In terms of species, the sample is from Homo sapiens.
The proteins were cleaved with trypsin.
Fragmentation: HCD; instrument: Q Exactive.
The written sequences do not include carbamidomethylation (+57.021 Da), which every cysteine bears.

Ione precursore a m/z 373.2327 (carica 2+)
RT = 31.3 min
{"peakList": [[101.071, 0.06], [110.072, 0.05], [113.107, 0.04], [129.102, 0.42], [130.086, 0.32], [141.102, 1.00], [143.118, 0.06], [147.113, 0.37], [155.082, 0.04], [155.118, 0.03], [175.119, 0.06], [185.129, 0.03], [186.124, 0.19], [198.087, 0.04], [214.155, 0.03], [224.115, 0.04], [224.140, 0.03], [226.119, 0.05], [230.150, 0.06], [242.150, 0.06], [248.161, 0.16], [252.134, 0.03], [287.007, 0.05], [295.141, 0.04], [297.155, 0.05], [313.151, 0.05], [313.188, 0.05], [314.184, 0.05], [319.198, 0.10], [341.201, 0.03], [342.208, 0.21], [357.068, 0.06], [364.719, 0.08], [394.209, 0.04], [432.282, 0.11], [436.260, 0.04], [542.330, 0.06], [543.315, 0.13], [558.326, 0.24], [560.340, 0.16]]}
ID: KGQVSVK
How sure: medium, 70%
Alternative assignments: GKQVSVK [very low, 10%]; another sequence or form [very low, 20%]
Peak labels (top candidate): 147.113 -> y1 | 432.282 -> y4 | 560.340 -> y5 | 186.124 -> b2 | 314.184 -> b3 | 129.102 -> y1-H2O | 130.086 -> y1-NH3 | 542.330 -> y5-H2O | 543.315 -> y5-NH3 | 297.155 -> b3-NH3 | 364.719 -> precursor-NH3²⁺ | 101.071 -> imm(Q)